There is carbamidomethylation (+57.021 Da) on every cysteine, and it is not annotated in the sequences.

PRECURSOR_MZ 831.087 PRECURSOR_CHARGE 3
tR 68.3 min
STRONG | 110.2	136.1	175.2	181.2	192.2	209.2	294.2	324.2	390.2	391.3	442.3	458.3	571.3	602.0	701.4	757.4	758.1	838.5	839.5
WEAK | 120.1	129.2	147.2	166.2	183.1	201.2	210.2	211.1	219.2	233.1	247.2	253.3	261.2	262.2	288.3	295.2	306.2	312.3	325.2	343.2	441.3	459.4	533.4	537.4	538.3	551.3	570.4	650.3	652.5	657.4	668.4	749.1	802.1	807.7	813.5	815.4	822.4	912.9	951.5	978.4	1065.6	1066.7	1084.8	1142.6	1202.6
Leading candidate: AHDGSTVFYPLTHNLHQDGILR
Conf.: 0.99
PTMs: none | Molecular formula: C111H167N33O33 | Monoisotopic mass: 2490.2404 Da | Intensity explained: 56% | Neutral mass: 2490.239 Da
Annotated peaks: imm H (110.2) | imm F (120.1) | imm Y (136.1) | y1 (175.2) | a2 (181.2) | y3²⁺ (201.2) | b2 (209.2) | y2 (288.3) | b3-H2O (306.2) | b3 (324.2) | y4-NH3 (441.3) | y4 (458.3) | y4 iso1 (459.4) | y9²⁺ (533.4) | b10²⁺ (538.3) | b6-H2O (551.3) | y10²⁺ (602.0) | b7-H2O (650.3) | y11²⁺ (652.5) | b7 (668.4) | y6 (701.4) | y13²⁺ (757.4) | b8 (815.4) | y7 (838.5) | y8 (951.5) | b9 (978.4) | y9 (1065.6) | y9 iso1 (1066.7) | y19²⁺ (1084.8) | y10 (1202.6)

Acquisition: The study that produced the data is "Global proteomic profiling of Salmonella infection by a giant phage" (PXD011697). The sample: organism: Salmonella enterica serovar Typhimurium; material: cells; medium: M9CA medium with glucose. Digestion was done with trypsin. Tandem mass spectra were obtained on Orbitrap Fusion Lumos. Fragment m/z values are accurate only to about 0.5.